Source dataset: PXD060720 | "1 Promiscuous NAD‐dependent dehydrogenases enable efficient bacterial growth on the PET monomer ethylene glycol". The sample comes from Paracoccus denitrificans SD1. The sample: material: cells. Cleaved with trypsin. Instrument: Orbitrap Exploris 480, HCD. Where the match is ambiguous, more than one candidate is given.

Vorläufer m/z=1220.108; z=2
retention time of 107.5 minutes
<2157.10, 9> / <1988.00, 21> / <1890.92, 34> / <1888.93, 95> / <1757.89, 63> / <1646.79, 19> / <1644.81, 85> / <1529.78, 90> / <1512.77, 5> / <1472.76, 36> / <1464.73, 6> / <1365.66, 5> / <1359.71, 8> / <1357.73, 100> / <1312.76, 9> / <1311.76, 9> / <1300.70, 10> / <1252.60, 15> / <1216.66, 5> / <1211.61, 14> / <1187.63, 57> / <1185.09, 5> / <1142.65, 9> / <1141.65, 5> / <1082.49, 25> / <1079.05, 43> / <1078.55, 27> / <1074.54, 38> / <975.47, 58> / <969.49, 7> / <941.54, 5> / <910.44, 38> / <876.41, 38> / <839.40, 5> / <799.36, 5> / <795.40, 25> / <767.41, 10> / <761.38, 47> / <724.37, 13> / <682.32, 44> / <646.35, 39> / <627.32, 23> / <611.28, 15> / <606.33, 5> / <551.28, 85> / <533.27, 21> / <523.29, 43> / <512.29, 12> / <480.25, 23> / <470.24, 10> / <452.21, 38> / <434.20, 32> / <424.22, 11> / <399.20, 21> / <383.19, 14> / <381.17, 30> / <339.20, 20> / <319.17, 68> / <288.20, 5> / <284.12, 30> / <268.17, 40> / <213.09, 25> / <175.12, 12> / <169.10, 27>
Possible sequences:
1. APDPAVMLDGDGILVVDDLVDSGR (confidence 99%)
PTMs: none
Theoretical neutral mass: 2438.1999 Da
Matched intensity: 88%
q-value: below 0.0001
Protein: Xanthine-guanine phosphoribosyltransferase (gpt, A1B0C3)
Position in protein: 84-107
Organism: Paracoccus denitrificans
Residues the ladder does not order: A1-P2, S22-G23
Ions assigned: 169.10 b2; 175.12 y1; 213.09 internal-PD; 268.17 internal-PAV; 284.12 b3; 319.17 y3; 381.17 b4; 383.19 internal-DPAV; 399.20 internal-PAVM; 424.22 a5; 434.20 y4; 452.21 b5; 480.25 internal-PDPAV; 512.29 internal-PAVML; 523.29 a6; 533.27 y5; 551.28 b6; 611.28 internal-PDPAVM; 627.32 internal-PAVMLD; 646.35 y6; 682.32 b7; 761.38 y7; 767.41 a8; 795.40 b8; 876.41 y8; 910.44 b9; 975.47 y9; 1074.54 y10; 1078.55 y21 2+; 1079.05 y21 2+ isotope; 1082.49 b11; 1187.63 y11; 1300.70 y12; 1357.73 y13; 1365.66 b14; 1464.73 b15; 1472.76 y14; 1512.77 y15-NH3; 1529.78 y15; 1644.81 y16; 1757.89 y17; 1888.93 y18; 1988.00 y19